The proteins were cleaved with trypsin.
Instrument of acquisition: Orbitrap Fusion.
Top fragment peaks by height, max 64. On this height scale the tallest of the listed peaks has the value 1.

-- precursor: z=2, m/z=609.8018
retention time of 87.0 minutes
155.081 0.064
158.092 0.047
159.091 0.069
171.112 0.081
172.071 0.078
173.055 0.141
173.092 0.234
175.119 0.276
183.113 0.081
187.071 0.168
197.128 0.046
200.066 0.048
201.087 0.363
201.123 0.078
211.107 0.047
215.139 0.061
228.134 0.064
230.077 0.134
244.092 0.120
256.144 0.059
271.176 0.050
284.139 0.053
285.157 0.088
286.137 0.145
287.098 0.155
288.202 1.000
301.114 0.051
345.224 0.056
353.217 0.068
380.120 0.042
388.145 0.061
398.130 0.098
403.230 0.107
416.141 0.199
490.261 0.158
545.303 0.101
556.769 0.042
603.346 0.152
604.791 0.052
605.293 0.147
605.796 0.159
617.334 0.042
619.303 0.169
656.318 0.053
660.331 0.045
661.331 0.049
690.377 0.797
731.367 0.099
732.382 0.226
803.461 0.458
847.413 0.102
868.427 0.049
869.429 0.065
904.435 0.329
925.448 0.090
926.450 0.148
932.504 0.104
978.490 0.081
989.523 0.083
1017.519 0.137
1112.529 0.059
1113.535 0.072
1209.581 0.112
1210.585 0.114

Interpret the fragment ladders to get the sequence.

Precursor record: m/z 609.8018 | charge 2+ | neutral mass 1217.589 Da.

In the y series, reading runs from the C-terminus and begins at water plus a proton (19.018):
y1 175.119: +156.101 = R
y2 288.202: +113.083 = L/I
y3 403.230: +115.028 = D
y4 490.261: +87.031 = S
y5 603.346: +113.085 = L/I
y6 690.377: +87.031 = S
y7 803.461: +113.084 = L/I
y8 932.504: +129.043 = E
y9 989.523: +57.019 = G
Mass difference, last y ion to MH+: 229.07 = a gap consistent with D + N

Here is the b series, read from the N-terminus and starting from a proton (1.007):
b2 173.055: +172.048 = a gap consistent with D + G
b3 230.077: +57.022 = G
b4 287.098: +57.021 = G
b5 416.141: +129.043 = E

That gives {172.048}GGELSLSDLR; these steps do not settle the rest. Read L as L or I.

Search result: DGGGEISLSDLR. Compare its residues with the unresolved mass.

DG accounts for the 172.048 gap (calc. 172.048).
Whole peptide: calculated 1217.589 Da, measured 1217.589.

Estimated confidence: very strong
Fragment annotation:
ion	m/z
y1-NH3	158.092
int GGG	172.071
b2	173.055
y1	175.119
int IS-H2O	183.113
int GE	187.071
int IS	201.123
b3	230.077
int GGE	244.092
y2-NH3	271.176
b4	287.098
y2	288.202
int GGGE	301.114
a5	388.145
b5-H2O	398.130
y3	403.230
b5	416.141
y4	490.261
y5	603.346
y6	690.377
y7	803.461
y8	932.504
y9	989.523